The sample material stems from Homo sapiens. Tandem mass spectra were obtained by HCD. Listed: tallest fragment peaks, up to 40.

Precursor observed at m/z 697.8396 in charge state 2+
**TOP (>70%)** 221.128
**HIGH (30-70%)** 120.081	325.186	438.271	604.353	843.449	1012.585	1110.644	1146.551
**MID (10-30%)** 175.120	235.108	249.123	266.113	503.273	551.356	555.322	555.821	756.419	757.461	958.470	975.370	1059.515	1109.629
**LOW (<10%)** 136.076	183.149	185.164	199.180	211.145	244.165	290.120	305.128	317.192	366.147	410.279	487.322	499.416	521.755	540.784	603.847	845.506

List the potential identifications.
TFSTDSGPVWAAR (0.99)

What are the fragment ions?
120.081 = F immonium, 175.120 = y1+, 221.128 = a2+, 235.108 = int(FS), 249.123 = b2+, 317.192 = y3+, 503.273 = y4+, 521.755 = y10-NH3++, 756.419 = y7+, 843.449 = y8+, 958.470 = y9+, 1059.515 = y10+, 1146.551 = y11+

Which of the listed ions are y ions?
y1, y3, y4, y7, y8, y9, y10 and y11.

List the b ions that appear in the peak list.
b2.

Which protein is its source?
Cytochrome P450 1A2 (CYP1A2, P05177), residues 124 to 136.

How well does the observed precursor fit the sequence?
The expected m/z is 697.8386, making the error +1.4 ppm.